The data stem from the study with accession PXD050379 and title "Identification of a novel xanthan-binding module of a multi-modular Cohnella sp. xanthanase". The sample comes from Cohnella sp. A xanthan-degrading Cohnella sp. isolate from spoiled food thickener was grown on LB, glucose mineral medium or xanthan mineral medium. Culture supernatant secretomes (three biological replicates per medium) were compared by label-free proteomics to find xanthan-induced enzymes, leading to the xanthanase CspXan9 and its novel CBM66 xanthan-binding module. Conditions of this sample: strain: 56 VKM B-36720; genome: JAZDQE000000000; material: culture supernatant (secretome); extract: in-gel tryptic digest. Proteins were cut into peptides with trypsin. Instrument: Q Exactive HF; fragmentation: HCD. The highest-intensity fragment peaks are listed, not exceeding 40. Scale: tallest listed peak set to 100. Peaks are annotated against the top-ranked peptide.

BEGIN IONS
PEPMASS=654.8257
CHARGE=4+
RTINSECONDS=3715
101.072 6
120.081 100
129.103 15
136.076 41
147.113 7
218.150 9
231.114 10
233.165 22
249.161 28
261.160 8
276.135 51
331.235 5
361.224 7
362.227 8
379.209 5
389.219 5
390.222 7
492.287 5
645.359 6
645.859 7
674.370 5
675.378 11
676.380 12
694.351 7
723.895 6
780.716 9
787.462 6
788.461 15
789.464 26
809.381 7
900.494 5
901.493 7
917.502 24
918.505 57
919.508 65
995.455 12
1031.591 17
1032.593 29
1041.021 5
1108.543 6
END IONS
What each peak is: 379.209 is y3 +FGR; 492.287 is y4 +I; 694.351 is y6 +SD; 809.381 is y7 +D; 995.455 is y8 +W; 1108.543 is y9 +I; 723.895 is y12²⁺ +PIK; 1041.021 is y17²⁺; 780.716 is y19³⁺ +MQ; 249.161 is a2; 101.072 is Q immonium; 120.081 is F immonium; 136.076 is Y immonium
Suggested sequence: YLMQDFEKDPIKIWDSDIFGR
Assignment confidence: 90%
Modified residues: none
Formula: C121H178N28O35S
Explained intensity: 35%
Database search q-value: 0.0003
Protein: Stage IV sporulation protein A (spoIVA, A0ABT6TF68)
Protein positions: 427-447
Neutral mass: 2615.274 Da
Residues the ladder does not order: Y1-L2, M3-Q4, D5-D9, P10-K12, S16-D17, F19-R21